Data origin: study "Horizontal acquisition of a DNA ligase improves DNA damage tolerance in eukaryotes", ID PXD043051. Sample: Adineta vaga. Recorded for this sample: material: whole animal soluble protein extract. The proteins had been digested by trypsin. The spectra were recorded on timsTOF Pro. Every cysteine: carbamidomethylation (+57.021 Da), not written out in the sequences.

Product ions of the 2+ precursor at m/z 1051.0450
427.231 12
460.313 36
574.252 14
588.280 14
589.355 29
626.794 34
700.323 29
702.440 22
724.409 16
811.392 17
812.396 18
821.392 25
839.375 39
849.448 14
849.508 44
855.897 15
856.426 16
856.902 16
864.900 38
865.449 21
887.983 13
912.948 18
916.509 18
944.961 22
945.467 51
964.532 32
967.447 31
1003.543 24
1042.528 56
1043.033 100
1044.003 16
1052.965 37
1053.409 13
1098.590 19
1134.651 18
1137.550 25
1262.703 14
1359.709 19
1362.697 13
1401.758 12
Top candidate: GNGVVTTIENISANATIADLK
Certainty: 60%
Lower-ranked matches: something else 40%
Precursor neutral mass: 2100.075 Da
Peak labels:
427.231 12 b5
460.313 36 unknown
574.252 14 unknown
588.280 14 unknown
589.355 29 unknown
626.794 34 unknown
700.323 29 unknown
702.440 22 unknown
724.409 16 b8-H2O
811.392 17 unknown
812.396 18 unknown
821.392 25 unknown
839.375 39 unknown
849.448 14 unknown
849.508 44 unknown
855.897 15 unknown
856.426 16 unknown
856.902 16 unknown
864.900 38 unknown
865.449 21 unknown
887.983 13 unknown
912.948 18 unknown
916.509 18 y9
944.961 22 unknown
945.467 51 unknown
964.532 32 unknown
967.447 31 unknown
1003.543 24 y10
1042.528 56 unknown
1043.033 100 unknown
1044.003 16 unknown
1052.965 37 unknown
1053.409 13 unknown
1098.590 19 b11
1134.651 18 unknown
1137.550 25 unknown
1262.703 14 unknown
1359.709 19 y13
1362.697 13 unknown
1401.758 12 unknown